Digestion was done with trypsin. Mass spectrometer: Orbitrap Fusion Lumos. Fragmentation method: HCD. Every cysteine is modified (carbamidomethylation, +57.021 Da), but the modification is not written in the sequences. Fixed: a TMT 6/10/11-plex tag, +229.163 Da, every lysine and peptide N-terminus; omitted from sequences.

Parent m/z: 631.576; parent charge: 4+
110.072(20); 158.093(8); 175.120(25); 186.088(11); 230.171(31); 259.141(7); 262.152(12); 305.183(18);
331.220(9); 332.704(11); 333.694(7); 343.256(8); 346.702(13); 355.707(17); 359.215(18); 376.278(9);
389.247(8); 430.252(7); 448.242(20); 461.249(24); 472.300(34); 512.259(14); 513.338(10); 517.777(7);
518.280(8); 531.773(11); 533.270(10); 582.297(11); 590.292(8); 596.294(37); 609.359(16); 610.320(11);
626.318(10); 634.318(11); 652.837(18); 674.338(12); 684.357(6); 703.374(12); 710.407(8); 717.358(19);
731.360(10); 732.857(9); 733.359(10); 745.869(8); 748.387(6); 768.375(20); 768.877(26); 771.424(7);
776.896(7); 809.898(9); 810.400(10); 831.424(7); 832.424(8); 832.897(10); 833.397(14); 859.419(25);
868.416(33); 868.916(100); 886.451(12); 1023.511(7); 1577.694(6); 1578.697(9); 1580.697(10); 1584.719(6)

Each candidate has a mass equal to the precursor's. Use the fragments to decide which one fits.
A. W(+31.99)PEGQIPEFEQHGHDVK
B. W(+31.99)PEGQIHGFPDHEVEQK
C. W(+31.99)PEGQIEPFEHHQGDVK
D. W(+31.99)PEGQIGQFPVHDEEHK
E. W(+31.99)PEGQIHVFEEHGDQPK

Which one? D, W(+31.99)PEGQIGQFPVHDEEHK.

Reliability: 0.90
Fragment annotation: 110.07 immonium H | 230.17 whole tag | 376.28 y1 | 448.24 b1 | 512.26 y6 2+ | 513.34 y2 | 610.32 y8 2+ | 674.34 b3 | 731.36 b4 | 771.42 y4 | 831.42 a5 | 859.42 b5 | 868.42 b13-NH3 2+ | 886.45 y5 | 1023.51 y6